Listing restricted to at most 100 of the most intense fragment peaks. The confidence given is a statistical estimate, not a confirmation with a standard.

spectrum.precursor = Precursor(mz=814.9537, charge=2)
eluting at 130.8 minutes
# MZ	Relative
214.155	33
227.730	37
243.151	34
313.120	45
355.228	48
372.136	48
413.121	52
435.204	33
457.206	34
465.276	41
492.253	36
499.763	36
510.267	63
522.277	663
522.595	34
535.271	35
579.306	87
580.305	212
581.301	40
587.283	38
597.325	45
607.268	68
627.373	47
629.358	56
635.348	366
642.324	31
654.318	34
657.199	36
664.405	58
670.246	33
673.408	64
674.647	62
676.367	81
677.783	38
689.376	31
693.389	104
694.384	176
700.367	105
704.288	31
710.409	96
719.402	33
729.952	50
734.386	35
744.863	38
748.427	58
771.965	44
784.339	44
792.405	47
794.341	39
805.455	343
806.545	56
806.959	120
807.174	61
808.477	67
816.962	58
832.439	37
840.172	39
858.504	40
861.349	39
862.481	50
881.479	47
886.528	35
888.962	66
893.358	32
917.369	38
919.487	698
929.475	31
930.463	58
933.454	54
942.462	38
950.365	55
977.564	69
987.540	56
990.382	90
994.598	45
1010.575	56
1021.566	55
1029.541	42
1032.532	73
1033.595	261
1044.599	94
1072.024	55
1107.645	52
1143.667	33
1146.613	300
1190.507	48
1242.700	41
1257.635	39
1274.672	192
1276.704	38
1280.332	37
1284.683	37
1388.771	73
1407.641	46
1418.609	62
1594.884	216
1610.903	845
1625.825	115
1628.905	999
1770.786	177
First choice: QLLQNINGIIEAFR
Conf.: 0.99
Could also be: -
Mods: none
Formula: C73H121N21O21
Theoretical neutral mass: 1627.9046 Da
Precursor error: -7.2 ppm
Backbone bonds with an ion: 9 of 13
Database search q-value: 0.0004
Protein: Cornulin (CRNN, Q9UBG3)
Residues: 3-16
Protein's organism: Homo sapiens
Peptide ends: one end was not made by the enzyme
Stretches of unproven order: Q1-L2, E11-R14
What each peak is: 214.16 [a2] | 355.23 [b3] | 465.28 [b4-H2O] | 522.28 [y4] | 580.31 [b5-NH3] | 597.33 [b5] | 635.35 [y5] | 693.39 [b6-NH3] | 694.38 [y12++] | 710.41 [b6] | 748.43 [y6] | 805.46 [y7] | 881.48 [b8] | 919.49 [y8] | 1107.65 [b10] | 1146.61 [y10] | 1257.64 [y11-NH3] | 1274.67 [y11] | 1628.91 [p]

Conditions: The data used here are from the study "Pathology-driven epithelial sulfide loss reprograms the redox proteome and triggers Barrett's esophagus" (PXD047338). Sample: Homo sapiens. Sample details: material: esophageal biopsy. The enzyme used for digestion was trypsin. Instrument | timsTOF Pro 2.